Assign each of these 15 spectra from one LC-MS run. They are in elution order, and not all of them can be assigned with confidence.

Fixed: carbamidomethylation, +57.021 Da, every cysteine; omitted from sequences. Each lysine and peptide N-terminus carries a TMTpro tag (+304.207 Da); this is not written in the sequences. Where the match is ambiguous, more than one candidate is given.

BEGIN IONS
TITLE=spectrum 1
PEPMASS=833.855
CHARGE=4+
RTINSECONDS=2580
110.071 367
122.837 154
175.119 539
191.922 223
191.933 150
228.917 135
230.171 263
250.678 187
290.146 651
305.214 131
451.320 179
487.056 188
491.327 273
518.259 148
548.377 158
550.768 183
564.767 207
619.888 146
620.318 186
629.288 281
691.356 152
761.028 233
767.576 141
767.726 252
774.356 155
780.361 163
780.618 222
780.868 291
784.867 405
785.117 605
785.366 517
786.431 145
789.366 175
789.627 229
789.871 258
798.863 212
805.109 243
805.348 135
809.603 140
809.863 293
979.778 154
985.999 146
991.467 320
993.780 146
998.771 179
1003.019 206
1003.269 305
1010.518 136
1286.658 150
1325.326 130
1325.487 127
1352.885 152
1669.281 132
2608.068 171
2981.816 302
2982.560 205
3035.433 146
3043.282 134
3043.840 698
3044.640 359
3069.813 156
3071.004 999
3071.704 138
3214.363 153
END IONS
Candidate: EGEAAGGDHETESTS(ph)DKET(ph)DIDDR (30%); EGEAAGGDHETES(ph)TS(ph)DKETDIDDR (15%); EGEAAGGDHETES(ph)TSDKET(ph)DIDDR (10%); EGEAAGGDHETEST(ph)S(ph)DKETDIDDR (10%)
These differ only in where the modification sits.
Interpreted peaks (first sequence):
175.119 → y1
290.146 → y2
518.259 → y4
620.318 → b3
691.356 → b4
991.467 → b8
564.767 → b9^2
629.288 → b10^2
3043.282 → b22
110.071 → immonium H
305.214 → whole tag

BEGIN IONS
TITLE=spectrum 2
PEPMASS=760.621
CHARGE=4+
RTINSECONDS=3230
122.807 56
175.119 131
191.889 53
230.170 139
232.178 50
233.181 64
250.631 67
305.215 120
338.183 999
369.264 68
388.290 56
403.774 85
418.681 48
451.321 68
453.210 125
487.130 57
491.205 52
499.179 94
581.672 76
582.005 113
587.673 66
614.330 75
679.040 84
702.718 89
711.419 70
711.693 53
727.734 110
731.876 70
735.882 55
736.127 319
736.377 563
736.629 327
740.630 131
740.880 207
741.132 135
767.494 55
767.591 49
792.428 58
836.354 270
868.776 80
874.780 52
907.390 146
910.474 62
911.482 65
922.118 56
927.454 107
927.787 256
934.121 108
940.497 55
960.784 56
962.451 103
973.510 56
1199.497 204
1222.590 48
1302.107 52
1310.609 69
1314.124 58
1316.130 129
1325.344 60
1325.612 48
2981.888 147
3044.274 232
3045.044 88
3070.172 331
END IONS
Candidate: KS(ph)MEKEDYEAPGNDDYR (98%)
Interpreted peaks:
175.119 → y1
338.183 → y2
453.210 → y3
836.354 → y7
418.681 → y7^2
907.390 → y8
1199.497 → y10
369.264 → b1^2
614.330 → b7^3
711.693 → b9^3
403.774 → b2-H3PO4^2
736.127 → prec-H3PO4^4
499.179 → internal PGNDD
305.215 → whole tag
736.377 → prec-H3PO4^4+i
736.629 → prec-H3PO4^4+2i

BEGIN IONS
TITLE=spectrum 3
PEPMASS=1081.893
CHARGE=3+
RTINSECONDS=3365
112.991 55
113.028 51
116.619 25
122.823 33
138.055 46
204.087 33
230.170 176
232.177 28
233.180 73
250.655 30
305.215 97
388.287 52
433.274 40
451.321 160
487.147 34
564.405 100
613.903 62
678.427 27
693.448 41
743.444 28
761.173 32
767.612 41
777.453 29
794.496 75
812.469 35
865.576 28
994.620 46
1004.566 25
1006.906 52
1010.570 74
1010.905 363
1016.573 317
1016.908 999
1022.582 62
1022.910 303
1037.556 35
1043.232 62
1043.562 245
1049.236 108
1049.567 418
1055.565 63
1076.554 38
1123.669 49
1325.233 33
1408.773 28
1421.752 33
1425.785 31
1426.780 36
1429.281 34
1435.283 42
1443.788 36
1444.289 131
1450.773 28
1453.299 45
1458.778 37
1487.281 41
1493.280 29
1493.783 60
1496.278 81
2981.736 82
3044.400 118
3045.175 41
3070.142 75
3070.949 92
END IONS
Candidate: QKEESSQS(ph)S(ph)EEKTELK (85%)
Interpreted peaks:
451.321 → y1
564.405 → y2
693.448 → y3
794.496 → y4
613.903 → y5^2
678.427 → y6^2
433.274 → b1
865.576 → b2
994.620 → b3
1123.669 → b4
1425.785 → b7
1049.236 → prec-H3PO4^3
305.215 → whole tag
1426.780 → b7+i

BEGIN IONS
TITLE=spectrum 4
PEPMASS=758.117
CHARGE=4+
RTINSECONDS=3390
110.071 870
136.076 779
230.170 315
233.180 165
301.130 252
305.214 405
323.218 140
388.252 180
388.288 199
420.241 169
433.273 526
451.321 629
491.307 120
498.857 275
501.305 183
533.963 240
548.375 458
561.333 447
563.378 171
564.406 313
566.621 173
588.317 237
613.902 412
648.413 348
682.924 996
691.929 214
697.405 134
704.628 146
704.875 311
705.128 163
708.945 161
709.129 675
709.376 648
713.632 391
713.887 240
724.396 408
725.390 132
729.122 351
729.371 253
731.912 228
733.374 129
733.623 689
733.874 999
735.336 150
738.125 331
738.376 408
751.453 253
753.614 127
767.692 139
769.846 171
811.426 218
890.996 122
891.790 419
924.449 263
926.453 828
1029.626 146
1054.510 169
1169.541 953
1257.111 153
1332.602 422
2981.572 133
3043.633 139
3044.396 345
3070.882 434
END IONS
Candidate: QQYSDQDYHS(ph)S(ph)TEKLK (80%); QQYSDQDYHS(ph)ST(ph)EKLK (15%)
These differ only in where the modification sits.
Interpreted peaks (first sequence):
451.321 → y1
564.406 → y2
498.857 → y3^2
563.378 → y4^2
613.902 → y5^2
697.405 → y6^2
566.621 → y8^3
433.273 → b1
561.333 → b2
724.396 → b3
811.426 → b4
926.453 → b5
1054.510 → b6
1169.541 → b7
1332.602 → b8
735.336 → b9^2
648.413 → y6-H3PO4^2
731.912 → y7-H3PO4^2
769.846 → b10-H3PO4^2
733.623 → prec-H3PO4^4
753.614 → prec-H2O^4
301.130 → internal YH
110.071 → immonium H
136.076 → immonium Y
305.214 → whole tag
733.874 → prec-H3PO4^4+i

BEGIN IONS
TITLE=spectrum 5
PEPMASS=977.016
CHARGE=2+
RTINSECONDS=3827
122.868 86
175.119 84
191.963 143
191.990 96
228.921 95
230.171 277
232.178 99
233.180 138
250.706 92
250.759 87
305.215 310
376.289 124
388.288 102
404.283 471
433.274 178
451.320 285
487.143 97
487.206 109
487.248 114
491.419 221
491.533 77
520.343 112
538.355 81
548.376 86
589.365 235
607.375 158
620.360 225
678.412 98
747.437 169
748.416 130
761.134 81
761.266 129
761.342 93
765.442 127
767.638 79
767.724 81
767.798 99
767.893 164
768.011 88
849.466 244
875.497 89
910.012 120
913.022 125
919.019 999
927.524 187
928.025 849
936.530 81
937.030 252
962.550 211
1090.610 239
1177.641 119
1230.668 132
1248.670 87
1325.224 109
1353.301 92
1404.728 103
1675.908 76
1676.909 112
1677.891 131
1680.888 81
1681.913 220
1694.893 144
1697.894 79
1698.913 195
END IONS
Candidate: VSEQTLQSAS(ph)SK (60%); VSEQTLQSASS(ph)K (35%)
These differ only in where the modification sits.
Interpreted peaks (first sequence):
451.320 → y1
538.355 → y2
404.283 → b1
620.360 → b3
748.416 → b4
849.466 → b5
962.550 → b6
1090.610 → b7
1177.641 → b8
1248.670 → b9
520.343 → y2-H2O
607.375 → y3-H3PO4
678.412 → y4-H3PO4
765.442 → y5-H3PO4
1230.668 → b9-H2O
1404.728 → b11-H3PO4
376.289 → a1
928.025 → prec-H3PO4^2
305.215 → whole tag

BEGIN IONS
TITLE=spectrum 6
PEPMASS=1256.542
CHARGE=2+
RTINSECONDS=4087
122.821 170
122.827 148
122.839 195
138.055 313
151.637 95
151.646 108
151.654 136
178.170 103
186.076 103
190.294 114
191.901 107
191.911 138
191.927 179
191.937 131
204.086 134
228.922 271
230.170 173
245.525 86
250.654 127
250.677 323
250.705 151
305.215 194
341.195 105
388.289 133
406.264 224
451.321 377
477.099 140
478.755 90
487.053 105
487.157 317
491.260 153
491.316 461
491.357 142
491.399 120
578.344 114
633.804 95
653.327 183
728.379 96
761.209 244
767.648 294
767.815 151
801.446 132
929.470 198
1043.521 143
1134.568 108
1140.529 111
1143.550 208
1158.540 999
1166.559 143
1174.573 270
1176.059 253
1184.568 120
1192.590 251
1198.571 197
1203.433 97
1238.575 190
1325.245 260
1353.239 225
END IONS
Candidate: TSCLYNDPEM(ox)SS(ph)M(ox)EK (45%); TSCLYNDPEM(ox)S(ph)SM(ox)EK (45%)
These differ only in where the modification sits.
Interpreted peaks (first sequence):
451.321 → y1
406.264 → b1
653.327 → b3
929.470 → b5
1043.521 → b6
1158.540 → b7
1140.529 → b7-H2O
1238.575 → b8-NH3
305.215 → whole tag

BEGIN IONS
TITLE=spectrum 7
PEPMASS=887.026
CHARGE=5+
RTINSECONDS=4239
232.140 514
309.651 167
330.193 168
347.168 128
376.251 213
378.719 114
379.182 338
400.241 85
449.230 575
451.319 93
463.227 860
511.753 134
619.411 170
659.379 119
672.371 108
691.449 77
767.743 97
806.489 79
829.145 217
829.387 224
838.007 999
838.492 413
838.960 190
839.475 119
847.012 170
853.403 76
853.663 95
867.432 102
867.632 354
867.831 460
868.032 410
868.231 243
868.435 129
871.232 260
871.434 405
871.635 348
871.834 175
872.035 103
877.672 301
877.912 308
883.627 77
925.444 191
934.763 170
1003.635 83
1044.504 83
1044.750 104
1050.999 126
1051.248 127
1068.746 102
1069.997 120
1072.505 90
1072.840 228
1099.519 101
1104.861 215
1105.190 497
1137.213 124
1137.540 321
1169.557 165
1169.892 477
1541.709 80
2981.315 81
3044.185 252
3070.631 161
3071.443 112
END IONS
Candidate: ERS(ph)PAPPPPAVFPAARPEPGEGLSSPAGGSYETGDRDDGR (60%)
Interpreted peaks:
232.140 → y2
347.168 → y3
309.651 → y5^2
1072.505 → y32^3
1104.861 → y33^3
1137.213 → y34^3
1169.557 → y35^3
379.182 → b3^2
925.444 → b5
463.227 → b5^2
511.753 → b6^2
659.379 → b3-H3PO4
330.193 → b3-H3PO4^2
378.719 → b4-H3PO4^2
867.432 → prec-H3PO4^5
883.627 → prec-NH3^5
867.632 → prec-H3PO4^5+i
867.831 → prec-H3PO4^5+2i
868.032 → prec-H3PO4^5+3i
1072.840 → y32^3+i
1105.190 → y33^3+i
1137.540 → y34^3+i
1169.892 → y35^3+i

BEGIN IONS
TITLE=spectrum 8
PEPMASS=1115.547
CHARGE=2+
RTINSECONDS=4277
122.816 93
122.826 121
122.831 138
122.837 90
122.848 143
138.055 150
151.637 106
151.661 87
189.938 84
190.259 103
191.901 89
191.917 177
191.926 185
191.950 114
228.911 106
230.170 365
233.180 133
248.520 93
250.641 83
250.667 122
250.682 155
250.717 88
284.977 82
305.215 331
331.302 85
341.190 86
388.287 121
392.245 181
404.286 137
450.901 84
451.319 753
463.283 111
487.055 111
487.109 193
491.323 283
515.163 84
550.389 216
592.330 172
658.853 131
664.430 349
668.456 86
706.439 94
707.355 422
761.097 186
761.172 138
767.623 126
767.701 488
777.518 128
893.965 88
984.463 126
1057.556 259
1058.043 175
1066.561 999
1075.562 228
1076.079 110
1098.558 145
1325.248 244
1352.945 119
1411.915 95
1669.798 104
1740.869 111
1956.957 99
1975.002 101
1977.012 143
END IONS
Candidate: SAEDYNSS(ph)NTLNVK (45%); SAEDYNS(ph)SNTLNVK (40%); SAEDYNSSNT(ph)LNVK (15%)
These differ only in where the modification sits.
Interpreted peaks (first sequence):
451.319 → y1
550.389 → y2
664.430 → y3
777.518 → y4
392.245 → b1
463.283 → b2
592.330 → b3
707.355 → b4
984.463 → b6
1740.869 → y13-H3PO4
1066.561 → prec-H3PO4^2
305.215 → whole tag

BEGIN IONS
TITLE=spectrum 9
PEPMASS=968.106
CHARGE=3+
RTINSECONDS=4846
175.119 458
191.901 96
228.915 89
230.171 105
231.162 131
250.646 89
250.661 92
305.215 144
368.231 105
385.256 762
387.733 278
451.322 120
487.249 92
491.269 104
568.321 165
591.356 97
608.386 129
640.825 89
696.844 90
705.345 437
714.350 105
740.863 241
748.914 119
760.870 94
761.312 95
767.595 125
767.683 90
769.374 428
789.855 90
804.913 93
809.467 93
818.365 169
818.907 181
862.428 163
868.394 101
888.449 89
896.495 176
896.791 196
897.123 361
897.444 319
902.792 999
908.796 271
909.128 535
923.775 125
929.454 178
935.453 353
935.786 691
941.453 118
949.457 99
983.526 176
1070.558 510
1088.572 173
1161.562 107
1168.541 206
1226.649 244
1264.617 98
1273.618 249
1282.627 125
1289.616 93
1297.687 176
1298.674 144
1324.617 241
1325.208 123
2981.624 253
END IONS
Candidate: RFPS(ph)TGSCTEAGVSSSLQNS(ph)PIR (95%)
Interpreted peaks:
175.119 → y1
385.256 → y3
1168.541 → y10
1324.617 → y12
231.162 → b1^2
608.386 → b2
487.249 → b5^2
789.855 → b11^2
818.365 → b12^2
368.231 → y3-NH3
568.321 → y5-H3PO4
809.467 → y7-H3PO4
896.495 → y8-H3PO4
983.526 → y9-H3PO4
1070.558 → y10-H3PO4
1226.649 → y12-H3PO4
1297.687 → y13-H3PO4
591.356 → b2-NH3
387.733 → b4-H3PO4^2
640.825 → b9-H3PO4^2
705.345 → b10-H3PO4^2
740.863 → b11-H3PO4^2
769.374 → b12-H3PO4^2
818.907 → b13-H3PO4^2
862.428 → b14-H3PO4^2
949.457 → b16-H3PO4^2
935.453 → prec-H3PO4^3
305.215 → whole tag
935.786 → prec-H3PO4^3+i

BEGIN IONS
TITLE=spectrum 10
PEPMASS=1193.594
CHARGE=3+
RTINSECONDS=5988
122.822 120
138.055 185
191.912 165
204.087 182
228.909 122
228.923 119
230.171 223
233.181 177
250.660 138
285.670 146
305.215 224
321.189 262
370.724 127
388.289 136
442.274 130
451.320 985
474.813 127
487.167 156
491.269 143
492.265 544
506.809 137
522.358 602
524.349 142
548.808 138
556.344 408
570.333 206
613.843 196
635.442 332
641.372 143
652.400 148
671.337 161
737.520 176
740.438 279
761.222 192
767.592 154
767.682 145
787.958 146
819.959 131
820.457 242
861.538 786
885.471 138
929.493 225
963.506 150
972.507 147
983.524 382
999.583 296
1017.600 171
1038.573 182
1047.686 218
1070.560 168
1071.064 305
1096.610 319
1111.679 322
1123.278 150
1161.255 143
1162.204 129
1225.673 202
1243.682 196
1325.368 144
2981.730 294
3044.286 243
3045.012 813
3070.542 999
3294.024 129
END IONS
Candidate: KM(ox)QVPTAEEMSSLT(ph)PESS(ph)PELAK (55%); KM(ox)QVPTAEEMSS(ph)LTPESS(ph)PELAK (20%); KM(ox)QVPTAEEMS(ph)SLTPESS(ph)PELAK (10%); KM(ox)QVPTAEEMSSLT(ph)PES(ph)SPELAK (10%)
These differ only in where the modification sits.
Interpreted peaks (first sequence):
451.320 → y1
522.358 → y2
635.442 → y3
861.538 → y5
671.337 → y9^2
737.520 → b1
506.809 → b3^2
1111.679 → b4
556.344 → b4^2
819.959 → b9^2
885.471 → b10^2
972.507 → b12^2
1017.600 → y7-H3PO4
1243.682 → y9-H3PO4
1047.686 → b4-CH4SO
963.506 → b12-H2O^2
1070.560 → b14-H3PO4^2
305.215 → whole tag
820.457 → b9^2+i
1071.064 → b14-H3PO4^2+i

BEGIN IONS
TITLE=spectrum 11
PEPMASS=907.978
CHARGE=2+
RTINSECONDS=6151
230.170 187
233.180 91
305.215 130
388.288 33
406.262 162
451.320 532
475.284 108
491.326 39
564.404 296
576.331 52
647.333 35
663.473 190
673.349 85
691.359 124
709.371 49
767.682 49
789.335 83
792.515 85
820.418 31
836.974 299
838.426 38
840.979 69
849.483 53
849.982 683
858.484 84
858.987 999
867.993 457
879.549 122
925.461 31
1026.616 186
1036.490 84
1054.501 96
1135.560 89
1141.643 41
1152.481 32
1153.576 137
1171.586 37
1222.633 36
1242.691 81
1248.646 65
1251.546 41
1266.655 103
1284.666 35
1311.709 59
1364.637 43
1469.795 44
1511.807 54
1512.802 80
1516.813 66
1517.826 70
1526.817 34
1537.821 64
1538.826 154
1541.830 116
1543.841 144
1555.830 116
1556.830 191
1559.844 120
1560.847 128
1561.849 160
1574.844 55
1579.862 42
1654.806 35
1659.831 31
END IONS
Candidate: TS(ph)TDFSEVIK (95%)
Interpreted peaks:
451.320 → y1
564.404 → y2
663.473 → y3
792.515 → y4
879.549 → y5
1026.616 → y6
1141.643 → y7
1242.691 → y8
406.262 → b1
789.335 → b4
1152.481 → b7
1251.546 → b8
1364.637 → b9
1311.709 → y9-H3PO4
475.284 → b2-H3PO4
576.331 → b3-H3PO4
691.359 → b4-H3PO4
838.426 → b5-H3PO4
925.461 → b6-H3PO4
1054.501 → b7-H3PO4
1153.576 → b8-H3PO4
1266.655 → b9-H3PO4
858.987 → prec-H3PO4^2
305.215 → whole tag

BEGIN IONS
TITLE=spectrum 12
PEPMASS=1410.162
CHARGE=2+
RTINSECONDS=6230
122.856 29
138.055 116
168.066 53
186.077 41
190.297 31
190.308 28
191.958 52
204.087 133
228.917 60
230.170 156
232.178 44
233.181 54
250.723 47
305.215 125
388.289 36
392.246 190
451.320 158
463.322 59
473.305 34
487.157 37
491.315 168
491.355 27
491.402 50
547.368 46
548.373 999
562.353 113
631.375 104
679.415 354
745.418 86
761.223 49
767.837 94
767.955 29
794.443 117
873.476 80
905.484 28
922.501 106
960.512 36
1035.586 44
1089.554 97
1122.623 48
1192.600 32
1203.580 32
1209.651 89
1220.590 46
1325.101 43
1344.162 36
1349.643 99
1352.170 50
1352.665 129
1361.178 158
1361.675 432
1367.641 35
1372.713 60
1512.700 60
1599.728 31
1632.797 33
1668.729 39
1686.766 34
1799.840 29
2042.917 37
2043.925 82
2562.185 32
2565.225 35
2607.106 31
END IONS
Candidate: SVAS(ph)NQSEMEYSSLQDMPK (95%)
Interpreted peaks:
451.320 → y1
548.373 → y2
679.415 → y3
794.443 → y4
922.501 → y5
1035.586 → y6
1122.623 → y7
1209.651 → y8
1372.713 → y9
1632.797 → y11
392.246 → b1
491.315 → b2
562.353 → b3
473.305 → b2-H2O
631.375 → b4-H3PO4
745.418 → b5-H3PO4
873.476 → b6-H3PO4
960.512 → b7-H3PO4
1089.554 → b8-H3PO4
1220.590 → b9-H3PO4
1349.643 → b10-H3PO4
1512.700 → b11-H3PO4
1599.728 → b12-H3PO4
1686.766 → b13-H3PO4
1799.840 → b14-H3PO4
2042.917 → b16-H3PO4
463.322 → a2
1361.178 → prec-H3PO4^2
305.215 → whole tag
1361.675 → prec-H3PO4^2+i
2043.925 → b16-H3PO4+i

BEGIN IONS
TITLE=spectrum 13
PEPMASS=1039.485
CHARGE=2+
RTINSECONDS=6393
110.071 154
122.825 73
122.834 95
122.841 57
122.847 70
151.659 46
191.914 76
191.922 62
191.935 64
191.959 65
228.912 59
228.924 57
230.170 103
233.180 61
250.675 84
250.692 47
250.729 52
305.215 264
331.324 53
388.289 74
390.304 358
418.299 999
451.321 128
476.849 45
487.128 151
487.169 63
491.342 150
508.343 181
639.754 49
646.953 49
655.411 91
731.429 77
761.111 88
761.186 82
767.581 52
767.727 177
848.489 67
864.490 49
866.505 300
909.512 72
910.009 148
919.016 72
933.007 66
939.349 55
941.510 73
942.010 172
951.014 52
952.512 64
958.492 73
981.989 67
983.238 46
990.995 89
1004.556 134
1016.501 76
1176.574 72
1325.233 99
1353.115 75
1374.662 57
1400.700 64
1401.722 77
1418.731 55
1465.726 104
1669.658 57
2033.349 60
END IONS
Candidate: IPSEM(ox)S(ph)S(ph)PNFGK (95%)
Interpreted peaks:
451.321 → y1
508.343 → y2
655.411 → y3
866.505 → y5
418.299 → b1
731.429 → b4
390.304 → a1
305.215 → whole tag

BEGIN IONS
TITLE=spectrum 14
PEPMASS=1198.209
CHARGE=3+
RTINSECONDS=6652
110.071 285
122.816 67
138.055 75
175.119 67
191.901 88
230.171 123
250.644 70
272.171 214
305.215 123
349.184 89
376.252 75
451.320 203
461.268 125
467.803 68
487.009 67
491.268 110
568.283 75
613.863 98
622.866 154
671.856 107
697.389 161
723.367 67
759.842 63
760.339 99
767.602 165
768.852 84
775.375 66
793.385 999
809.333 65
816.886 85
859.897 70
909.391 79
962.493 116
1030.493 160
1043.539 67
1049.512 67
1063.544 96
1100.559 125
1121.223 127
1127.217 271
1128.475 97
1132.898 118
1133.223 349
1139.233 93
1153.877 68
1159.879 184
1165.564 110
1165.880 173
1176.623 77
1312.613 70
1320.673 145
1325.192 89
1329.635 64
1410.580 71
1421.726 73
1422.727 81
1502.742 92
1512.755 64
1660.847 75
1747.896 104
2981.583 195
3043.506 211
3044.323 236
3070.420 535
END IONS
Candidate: S(ph)SFDSSTAENHSLSGS(ph)LTGSLTGSTLSSASPR (45%); SS(ph)FDSSTAENHSLSGS(ph)LTGSLTGSTLSSASPR (25%); S(ph)SFDSSTAENHSLS(ph)GSLTGSLTGSTLSSASPR (5%)
These differ only in where the modification sits.
Interpreted peaks (first sequence):
175.119 → y1
272.171 → y2
962.493 → y10
1063.544 → y11
1176.623 → y12
1320.673 → y14
1421.726 → y15
1410.580 → b10
1660.847 → y18-H3PO4
1747.896 → y19-H3PO4
461.268 → b2-H3PO4
723.367 → b4-H3PO4
1312.613 → b10-H3PO4
768.852 → b12-H3PO4^2
809.333 → b12-NH3^2
909.391 → b14-NH3^2
110.071 → immonium H
305.215 → whole tag
1422.727 → y15+i

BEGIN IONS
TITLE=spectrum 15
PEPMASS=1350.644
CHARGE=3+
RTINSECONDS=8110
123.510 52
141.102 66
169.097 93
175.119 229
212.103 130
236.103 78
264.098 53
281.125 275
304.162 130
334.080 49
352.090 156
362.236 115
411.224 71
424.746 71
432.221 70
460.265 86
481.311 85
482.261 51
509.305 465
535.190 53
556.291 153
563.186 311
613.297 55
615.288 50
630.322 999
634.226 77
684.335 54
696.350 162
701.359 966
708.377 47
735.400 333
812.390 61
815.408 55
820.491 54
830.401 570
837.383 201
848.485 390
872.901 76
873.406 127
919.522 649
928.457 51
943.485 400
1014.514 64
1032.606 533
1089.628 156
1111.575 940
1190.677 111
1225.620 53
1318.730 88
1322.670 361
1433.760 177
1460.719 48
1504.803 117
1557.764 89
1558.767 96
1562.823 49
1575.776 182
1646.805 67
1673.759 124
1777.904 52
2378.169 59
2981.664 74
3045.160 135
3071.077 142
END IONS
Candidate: GFPELALGTQDAGSEGAADDVAPSS(ph)PNPALEAPTQER (95%)
Interpreted peaks:
175.119 → y1
304.162 → y2
432.221 → y3
630.322 → y5
701.359 → y6
830.401 → y7
943.485 → y8
1014.514 → y9
1111.575 → y10
556.291 → y10^2
1225.620 → y11
1322.670 → y12
1673.759 → y15
837.383 → y15^2
872.901 → y16^2
362.236 → b1
509.305 → b2
735.400 → b4
848.485 → b5
919.522 → b6
1032.606 → b7
1089.628 → b8
1190.677 → b9
1318.730 → b10
1433.760 → b11
1504.803 → b12
1777.904 → b15
613.297 → y5-NH3
684.335 → y6-NH3
812.390 → y7-H2O
696.350 → y13-H3PO4^2
1575.776 → y15-H3PO4
1646.805 → y16-H3PO4
481.311 → a2
820.491 → a5
141.102 → internal AP-CO
169.097 → internal AP
212.103 → internal PN
334.080 → internal PSS(ph)-H2O
352.090 → internal PSS(ph)
411.224 → internal PELA
482.261 → internal PALEA
563.186 → internal PSS(ph)PN
873.406 → y16^2+i

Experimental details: Sample from Mus musculus. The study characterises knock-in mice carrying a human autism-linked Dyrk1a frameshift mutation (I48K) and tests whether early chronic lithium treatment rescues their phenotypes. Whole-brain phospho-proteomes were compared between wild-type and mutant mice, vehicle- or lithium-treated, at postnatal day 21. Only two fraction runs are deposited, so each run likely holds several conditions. Experimental condition: material: whole brain; time: postnatal day 21; extract: phosphopeptide immunoaffinity enrichment. Proteolytic enzyme: trypsin. These are HCD spectra acquired on Orbitrap Fusion.